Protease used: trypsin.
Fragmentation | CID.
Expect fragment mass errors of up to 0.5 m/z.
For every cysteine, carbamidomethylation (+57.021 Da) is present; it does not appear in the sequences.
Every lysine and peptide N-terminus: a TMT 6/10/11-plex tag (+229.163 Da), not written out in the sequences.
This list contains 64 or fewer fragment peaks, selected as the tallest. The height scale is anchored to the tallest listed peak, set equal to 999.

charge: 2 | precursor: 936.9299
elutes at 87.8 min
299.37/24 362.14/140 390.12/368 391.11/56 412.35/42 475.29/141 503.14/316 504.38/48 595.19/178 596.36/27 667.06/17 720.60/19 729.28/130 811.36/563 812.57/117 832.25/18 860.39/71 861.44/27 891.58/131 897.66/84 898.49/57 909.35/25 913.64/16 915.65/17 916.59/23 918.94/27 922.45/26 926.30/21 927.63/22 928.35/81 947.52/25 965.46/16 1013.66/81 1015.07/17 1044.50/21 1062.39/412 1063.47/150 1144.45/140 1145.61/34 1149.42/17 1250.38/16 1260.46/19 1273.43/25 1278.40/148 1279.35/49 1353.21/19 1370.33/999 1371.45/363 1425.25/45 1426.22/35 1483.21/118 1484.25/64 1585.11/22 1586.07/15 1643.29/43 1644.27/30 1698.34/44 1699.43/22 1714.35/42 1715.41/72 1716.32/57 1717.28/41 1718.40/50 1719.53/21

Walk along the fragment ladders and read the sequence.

The precursor, m/z 936.9299 with charge state 2+, has neutral mass 1871.845 Da.

y ladder (C-terminus first), start = water + proton (19.018):
y? 595.19: +576.17 = a gap of unknown composition
y? 811.36: +216.17 = possibly D + T, or E + S (order not shown)
y? 926.30: +114.94 = D
y? 1013.66: +87.36 = S
y? 1144.45: +130.79 = M
y? 1273.43: +128.98 = E
y? 1370.33: +96.90 = P
Taking the last y ion from MH+ leaves 502.52 = possibly C(+57.02) + L/I, or S + W, after taking off the terminal +229.16 (order not shown)

Reading from the N-terminal end, the b series starts at a proton (1.007):
b1 390.12: +389.11 = C(+57.02) with the terminal +229.16
b2 503.14: +113.02 = L/I
b4 729.28: +226.14 = possibly E + P, or L/I + L/I (order not shown)
b5 860.39: +131.11 = M
b6 947.52: +87.13 = S
b7 1062.39: +114.87 = D
b8 1149.42: +87.03 = S
b9 1278.40: +128.98 = E
Subtract the last b ion from the whole peptide (MH+, less water): 576.44 = a gap of unknown composition

What the steps support is CLPEMSDSE(576.17 Da); they leave the rest open. Read L as L or I.

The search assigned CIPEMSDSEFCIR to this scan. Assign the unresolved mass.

Gap 576.17 -> FC[Carbamidomethyl]IR (576.284)
The peptide's calculated mass is 1871.842 Da.

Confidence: 0.99
Peak assignments:
y11: 1370.33
y6: 811.36
b7: 1062.39
b1: 390.12
y11 isotope: 1371.45
b2: 503.14
y4: 595.19
b7 isotope: 1063.47
b9: 1278.40
a2: 475.29
a1: 362.14
y9: 1144.45
b4: 729.28
y8: 1013.66
b5: 860.39
b1 isotope: 391.11
b9 isotope: 1279.35
y9 isotope: 1145.61
y4 isotope: 596.36
b5 isotope: 861.44
y10: 1273.43
y7-NH3: 909.35
b6: 947.52
b7-H2O: 1044.50
y7: 926.30
b9-H2O: 1260.46
b8: 1149.42